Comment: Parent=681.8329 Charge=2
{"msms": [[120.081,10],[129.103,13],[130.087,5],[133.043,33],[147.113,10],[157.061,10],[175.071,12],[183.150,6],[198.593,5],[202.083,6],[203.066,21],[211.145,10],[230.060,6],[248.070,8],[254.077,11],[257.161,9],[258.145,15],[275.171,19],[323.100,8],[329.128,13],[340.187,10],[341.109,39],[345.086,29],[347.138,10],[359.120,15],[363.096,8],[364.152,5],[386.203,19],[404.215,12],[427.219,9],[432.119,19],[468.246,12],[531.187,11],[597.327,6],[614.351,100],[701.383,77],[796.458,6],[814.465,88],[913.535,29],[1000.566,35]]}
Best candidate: DSC(+57.02)SVLSPLEQK
Conf.: near certain
Mods: carbamidomethylation on C3; Monoisotopic mass: 1361.6497 Da; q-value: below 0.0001; Protein: Cytochrome-c oxidase (G4VS06); Location: 25-36; Precursor neutral mass: 1361.651 Da
Interpreted peaks: 147.113 y1; 275.171 y2; 404.215 y3; 614.351 y5; 701.383 y6; 814.465 y7; 913.535 y8; 1000.566 y9; 203.066 b2; 363.096 b3; 129.103 y1-H2O; 130.087 y1-NH3; 257.161 y2-H2O; 258.145 y2-NH3; 386.203 y3-H2O; 597.327 y5-NH3; 796.458 y7-H2O; 345.086 b3-H2O; 432.119 b4-H2O; 531.187 b5-H2O; 175.071 a2; 183.150 PL-CO internal; 211.145 PL internal; 230.060 SC(+57.02)-H2O internal; 248.070 SC(+57.02) internal; 329.128 C(+57.02)SV-H2O internal; 340.187 PLE internal; 347.138 C(+57.02)SV internal; 427.219 SPLE internal; 468.246 PLEQ internal; 133.043 immonium C(cam)

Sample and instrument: Origin (species): Schistosoma mansoni. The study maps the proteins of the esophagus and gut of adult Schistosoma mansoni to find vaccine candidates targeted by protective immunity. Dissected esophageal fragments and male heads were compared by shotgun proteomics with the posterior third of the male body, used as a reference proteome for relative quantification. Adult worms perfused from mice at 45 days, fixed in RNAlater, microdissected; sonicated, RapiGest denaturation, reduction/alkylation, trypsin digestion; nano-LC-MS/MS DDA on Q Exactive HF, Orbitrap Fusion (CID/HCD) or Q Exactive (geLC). Conditions of this sample: material: esophageal fragment; time: adult, 45 days after mouse infection. The digestion used trypsin.